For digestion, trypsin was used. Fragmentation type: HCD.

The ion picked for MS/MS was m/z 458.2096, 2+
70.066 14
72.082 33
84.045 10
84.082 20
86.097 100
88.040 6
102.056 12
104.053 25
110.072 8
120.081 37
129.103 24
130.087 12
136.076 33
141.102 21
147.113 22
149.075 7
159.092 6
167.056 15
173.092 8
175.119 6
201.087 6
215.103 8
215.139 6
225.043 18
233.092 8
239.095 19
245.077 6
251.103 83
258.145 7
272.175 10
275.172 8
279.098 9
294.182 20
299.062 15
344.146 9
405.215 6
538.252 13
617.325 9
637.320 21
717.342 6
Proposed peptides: {"DYVDEFK": "95%"}
Molecular formula: C42H58N8O15
Theoretical neutral mass: 914.4022 Da
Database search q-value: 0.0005
Stretches of unproven order: D1-Y2, D4-E5
Assigned peaks: 72.082 -> Imm-V | 84.045 -> Imm-E-H2O | 84.082 -> Imm-K-NH3 | 88.040 -> a1 | 102.056 -> Imm-E | 120.081 -> Imm-F | 129.103 -> y1-H2O | 130.087 -> y1-NH3 | 136.076 -> Imm-Y | 147.113 -> y1 | 215.103 -> int(VD) | 245.077 -> int(DE) | 251.103 -> a2 | 279.098 -> b2 | 294.182 -> y2 | 344.146 -> int(VDE) | 405.215 -> y3-H2O | 538.252 -> y4 | 637.320 -> y5